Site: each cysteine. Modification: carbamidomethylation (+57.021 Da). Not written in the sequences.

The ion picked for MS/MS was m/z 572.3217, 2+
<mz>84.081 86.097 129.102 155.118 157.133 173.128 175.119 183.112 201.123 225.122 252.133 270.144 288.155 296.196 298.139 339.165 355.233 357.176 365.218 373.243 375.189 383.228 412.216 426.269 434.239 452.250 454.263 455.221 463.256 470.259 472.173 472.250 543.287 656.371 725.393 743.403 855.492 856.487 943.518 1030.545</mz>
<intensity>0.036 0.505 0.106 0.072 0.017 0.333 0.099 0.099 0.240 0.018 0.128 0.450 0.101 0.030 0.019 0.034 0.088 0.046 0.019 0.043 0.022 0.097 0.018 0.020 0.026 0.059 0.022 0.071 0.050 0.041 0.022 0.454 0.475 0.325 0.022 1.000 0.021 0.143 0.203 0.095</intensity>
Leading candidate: LSSISLAPAER (near certain, 99%)
Modifications: none; Backbone bonds with an ion: 8 of 10; Organism: Bacillus atrophaeus; Order taken from the database: P8-E10
Ion assignments:
ion	m/z
imm. L/I	86.097
a(2)	173.128
y(1)	175.119
b(2)-H2O	183.112
b(2)	201.123
b(3)-H2O	270.144
b(3)	288.155
internal-PAE	298.139
internal-SSIS	375.189
b(4)-H2O	383.228
y(4)-NH3	455.221
y(9)-H2O++	463.256
b(5)-H2O	470.259
y(4)	472.250
y(5)	543.287
y(6)	656.371
y(7)-H2O	725.393
y(7)	743.403
y(8)	856.487
y(9)	943.518
y(10)	1030.545

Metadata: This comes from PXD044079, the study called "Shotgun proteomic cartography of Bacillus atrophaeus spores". Species sampled: Bacillus atrophaeus ATCC 9372. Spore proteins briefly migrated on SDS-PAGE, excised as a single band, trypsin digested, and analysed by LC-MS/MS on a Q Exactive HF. Sample details: strain: ATCC 9372; material: spores; extract: SDS-PAGE single band, trypsin digest. Proteins were proteolysed with trypsin. Mass spectrometer: Q Exactive HF.